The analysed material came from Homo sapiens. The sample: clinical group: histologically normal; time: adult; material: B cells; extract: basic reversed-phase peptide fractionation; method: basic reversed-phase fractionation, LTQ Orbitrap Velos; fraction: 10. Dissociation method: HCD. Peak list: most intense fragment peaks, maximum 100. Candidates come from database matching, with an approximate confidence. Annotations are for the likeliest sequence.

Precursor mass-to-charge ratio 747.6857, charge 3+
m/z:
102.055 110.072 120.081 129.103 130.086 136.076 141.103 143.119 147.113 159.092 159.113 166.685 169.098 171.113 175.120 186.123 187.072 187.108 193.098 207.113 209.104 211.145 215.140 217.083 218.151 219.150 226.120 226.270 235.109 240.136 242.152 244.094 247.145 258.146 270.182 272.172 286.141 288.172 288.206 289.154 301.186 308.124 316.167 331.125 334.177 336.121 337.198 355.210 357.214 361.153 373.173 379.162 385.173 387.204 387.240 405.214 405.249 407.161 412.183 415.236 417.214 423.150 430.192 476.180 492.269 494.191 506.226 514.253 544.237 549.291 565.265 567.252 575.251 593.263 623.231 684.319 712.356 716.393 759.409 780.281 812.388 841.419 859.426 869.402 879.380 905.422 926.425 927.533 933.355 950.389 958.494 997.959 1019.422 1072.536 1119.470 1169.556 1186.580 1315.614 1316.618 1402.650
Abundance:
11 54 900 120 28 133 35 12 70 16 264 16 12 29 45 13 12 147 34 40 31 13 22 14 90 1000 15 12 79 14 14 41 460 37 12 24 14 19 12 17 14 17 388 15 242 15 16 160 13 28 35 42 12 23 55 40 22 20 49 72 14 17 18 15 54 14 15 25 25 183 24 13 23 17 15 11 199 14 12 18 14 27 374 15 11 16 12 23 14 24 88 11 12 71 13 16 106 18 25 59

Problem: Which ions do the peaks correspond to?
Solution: y1 147.113; y2 218.151; y3 355.210; y4 492.269; y5 549.291; y6 712.356; y7 859.426; y8 958.494; y9 1072.536; y10 1186.580; y11 1315.614; y12 1402.650; y18++ 997.959; b2 247.145; b3 334.177; b9 926.425; y1-H2O 129.103; y1-NH3 130.086; y3-H2O 337.198; y10-NH3 1169.556; b3-H2O 316.167; b4-H2O 415.236; a2 219.150; int. VA-CO 143.119; int. SV-CO 159.113; int. SV-H2O 169.098; int. VA 171.113; int. AD 187.072; int. SV 187.108; int. FS-CO 207.113; int. HA 209.104; int. SE 217.083; int. FS 235.109; int. SVA-H2O 240.136; int. EN 244.094; int. SVA 258.146; int. VAD 286.141; int. GYS 308.124; int. SEN 331.125; int. DGY 336.121; int. SVAD 373.173; int. FSVA 405.214; int. ADGY 407.161; int. DGYS 423.150; int. YSEN 494.191; Imm-E 102.055; Imm-H 110.072; Imm-F 120.081; Imm-Y 136.076; y11 M+1 1316.618

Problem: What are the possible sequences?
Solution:
- VFSVADGYSENNVFYGHHAK, 99%

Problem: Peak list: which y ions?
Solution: y1, y2, y3, y4, y5, y6, y7, y8, y9, y10, y11, y12 and y18.